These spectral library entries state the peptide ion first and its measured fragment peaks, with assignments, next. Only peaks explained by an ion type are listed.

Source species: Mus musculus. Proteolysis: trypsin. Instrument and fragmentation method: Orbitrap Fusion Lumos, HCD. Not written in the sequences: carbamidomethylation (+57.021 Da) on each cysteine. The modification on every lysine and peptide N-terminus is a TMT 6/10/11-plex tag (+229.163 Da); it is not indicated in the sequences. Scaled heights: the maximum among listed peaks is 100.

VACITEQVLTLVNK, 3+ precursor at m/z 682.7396
187.144 8 int. IT-CO
197.128 7 int. IT-H2O
203.102 3 int. TE-CO
213.087 5 int. TE-H2O
215.139 9 int. IT
230.170 33 tag ion
231.097 11 int. TE
240.098 11 int. EQ-H2O
258.108 8 int. EQ
296.197 7 int. VLT-H2O
314.208 3 int. VLT
329.239 9 b1
359.156 9 int. TEQ
376.276 26 y1
400.276 12 b2
473.292 10 y2-NH3
490.319 86 y2
532.312 5 a3
560.306 57 b3
589.387 91 y3
645.395 12 a4
673.390 73 b4
702.471 34 y4
756.428 26 b5-H2O
774.438 67 b5
803.518 48 y5
875.485 8 a6
885.470 9 b6-H2O
898.591 3 y6-H2O
903.480 65 b6
916.602 27 y6
1003.543 14 a7
1013.528 4 b7-H2O
1015.670 5 y7
1031.538 100 b7
1102.615 3 a8
1130.606 25 b8
1243.692 3 b9
1326.726 7 b10-H2O
Probability: 0.99

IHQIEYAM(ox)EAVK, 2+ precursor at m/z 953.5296
230.170 73 tag ion
266.125 13 int. HQ
315.259 32 a1
343.254 43 b1
376.276 49 y1
379.209 7 int. HQI
452.319 14 a2
475.344 19 y2
480.313 42 b2
507.286 4 b6++
508.251 6 int. HQIE
546.382 24 y3
580.377 12 a3
608.372 59 b3
675.424 15 y4
693.461 12 a4
721.456 27 b4
758.461 28 y5-CH4SO
822.503 10 a5
829.498 27 y6-CH4SO
850.498 47 b5
893.495 3 y6
921.530 100 prec-CH4SO++
985.566 22 a6
992.561 27 y7-CH4SO
1013.562 25 b6
1084.598 23 b7
1121.603 37 y8-CH4SO
1167.635 10 b8-CH4SO
1234.688 28 y9-CH4SO
1296.678 13 b9-CH4SO
1298.688 5 y9
1362.745 16 y10-CH4SO
1367.714 14 b10-CH4SO
1466.783 9 b11-CH4SO
1499.805 23 y11-CH4SO
1563.808 3 y11
Probability: 0.99

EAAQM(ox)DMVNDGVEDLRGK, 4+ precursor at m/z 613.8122
230.170 18 tag ion
245.076 7 int. ED
263.070 18 int. M(ox)D
351.745 76 y4++
359.213 9 b1
376.276 31 y1
430.250 29 b2
433.298 18 y2
473.292 8 a3
501.287 71 b3
551.825 82 y8++
572.371 6 y3-NH3
609.339 19 y9++
629.346 73 b4
657.847 18 y10-NH3++
666.360 100 y10++
707.381 14 y11-NH3++
715.894 44 y11++
781.417 17 y12++
800.482 6 y5-NH3
827.409 31 b6-CH4SO
838.929 10 y13++
874.384 9 b6-NH3
891.408 43 b6
929.528 9 y6-NH3
1022.448 8 b7
Probability: 0.99